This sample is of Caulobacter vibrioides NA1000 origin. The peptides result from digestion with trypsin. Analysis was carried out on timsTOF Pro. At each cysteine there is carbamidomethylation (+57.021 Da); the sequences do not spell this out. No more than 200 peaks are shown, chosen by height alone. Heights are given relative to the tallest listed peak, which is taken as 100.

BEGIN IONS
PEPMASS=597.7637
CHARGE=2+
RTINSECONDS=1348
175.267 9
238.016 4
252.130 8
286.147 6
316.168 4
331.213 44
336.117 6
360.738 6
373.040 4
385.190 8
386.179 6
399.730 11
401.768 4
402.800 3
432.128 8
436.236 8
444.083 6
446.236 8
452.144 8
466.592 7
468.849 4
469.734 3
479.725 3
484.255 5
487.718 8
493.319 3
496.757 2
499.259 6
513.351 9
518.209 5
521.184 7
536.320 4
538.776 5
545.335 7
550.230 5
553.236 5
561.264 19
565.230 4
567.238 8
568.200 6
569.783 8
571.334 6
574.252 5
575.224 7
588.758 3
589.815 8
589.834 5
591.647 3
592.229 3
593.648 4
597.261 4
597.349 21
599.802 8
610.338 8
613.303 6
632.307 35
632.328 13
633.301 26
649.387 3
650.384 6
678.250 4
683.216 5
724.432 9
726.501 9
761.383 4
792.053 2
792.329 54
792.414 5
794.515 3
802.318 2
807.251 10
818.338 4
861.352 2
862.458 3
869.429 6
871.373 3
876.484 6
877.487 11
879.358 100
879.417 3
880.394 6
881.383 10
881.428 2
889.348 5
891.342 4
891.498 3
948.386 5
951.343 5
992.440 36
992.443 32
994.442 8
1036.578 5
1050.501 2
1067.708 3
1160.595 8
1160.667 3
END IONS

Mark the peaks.
b_3 316.168
y_3 331.213
b_4-H2O 385.190
y_4 446.236
y_9-H2O++ 487.718
y_10-H2O++ 553.236
y_5 561.264
p-H2O++ 588.758
y_6 632.307
y_7 792.329
y_8-H2O 861.352
y_8 879.358
y_9 992.443

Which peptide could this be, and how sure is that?
AMLSCADDGVR (0.99)

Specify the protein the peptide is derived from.
PAS-containing EAL phosphodiesterase (CCNA_01140, A0A0H3C782), residues 64 to 74.

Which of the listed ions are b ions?
b3.